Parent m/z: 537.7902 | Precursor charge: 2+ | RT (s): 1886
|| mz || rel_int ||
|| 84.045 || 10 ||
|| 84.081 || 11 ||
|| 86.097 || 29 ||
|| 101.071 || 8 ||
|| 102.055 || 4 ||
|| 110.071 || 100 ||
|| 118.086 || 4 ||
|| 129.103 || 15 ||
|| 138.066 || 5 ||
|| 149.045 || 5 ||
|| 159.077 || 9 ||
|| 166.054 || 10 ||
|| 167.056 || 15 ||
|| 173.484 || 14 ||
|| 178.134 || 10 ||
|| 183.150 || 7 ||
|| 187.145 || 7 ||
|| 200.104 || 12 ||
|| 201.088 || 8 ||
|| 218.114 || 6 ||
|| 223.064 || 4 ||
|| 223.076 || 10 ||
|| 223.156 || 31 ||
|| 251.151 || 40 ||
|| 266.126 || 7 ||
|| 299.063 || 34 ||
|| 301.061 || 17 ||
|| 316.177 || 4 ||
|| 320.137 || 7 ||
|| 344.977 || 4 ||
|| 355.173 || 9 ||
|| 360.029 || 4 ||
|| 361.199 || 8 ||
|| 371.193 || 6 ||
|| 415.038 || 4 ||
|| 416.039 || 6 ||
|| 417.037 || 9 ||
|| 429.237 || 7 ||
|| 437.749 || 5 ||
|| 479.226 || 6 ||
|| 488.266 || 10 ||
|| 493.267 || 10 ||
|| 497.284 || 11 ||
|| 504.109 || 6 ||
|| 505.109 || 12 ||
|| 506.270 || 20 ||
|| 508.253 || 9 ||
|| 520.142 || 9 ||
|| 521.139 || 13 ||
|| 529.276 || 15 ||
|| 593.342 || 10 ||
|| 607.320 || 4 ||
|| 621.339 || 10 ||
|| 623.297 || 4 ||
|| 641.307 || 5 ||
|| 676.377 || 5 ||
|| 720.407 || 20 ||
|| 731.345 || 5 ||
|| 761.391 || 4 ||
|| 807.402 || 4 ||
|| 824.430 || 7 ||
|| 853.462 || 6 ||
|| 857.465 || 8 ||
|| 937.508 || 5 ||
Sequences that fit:
  HLQEIVHQA | 0.99
PTMs: none; Molecular formula: C47H75N15O14; Theoretical neutral mass: 1073.5618 Da; Precursor mass error: +3.8 ppm; Intensity explained: 53%; Bond coverage: 7 of 8; Organism: Homo sapiens; Precursor neutral mass: 1073.566 Da
Annotated peaks: immonium E-H2O at 84.05, immonium L/I at 86.10, immonium Q at 101.07, immonium E at 102.06, immonium H at 110.07, y2-H2O at 200.10, y2-NH3 at 201.09, y2 at 218.11, a2 at 223.16, b2 at 251.15, int HQ at 266.13, y3 at 355.17, b3-H2O at 361.20, int LQE at 371.19, b7++ at 429.24, b8++ at 493.27, b4 at 508.25, precursor-NH3++ at 529.28, a5 at 593.34, b5 at 621.34, b6 at 720.41, y7-NH3 at 807.40, y7 at 824.43, b7 at 857.47, y8 at 937.51

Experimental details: Taxonomy: Homo sapiens. Sample details: run type: fraction series; strain: SK-N-MC expressing HLA-A*02:01; material: cells; health: Ewing sarcoma; treatment: interferon gamma; dose: 100 IU/mL; time: 24 h; extract: HLA class I peptides (bb7.2 immunoprecipitation); fraction: 2. No digest: the peptides were measured without adding a protease. Note that the data were acquired on Orbitrap Fusion with HCD fragmentation.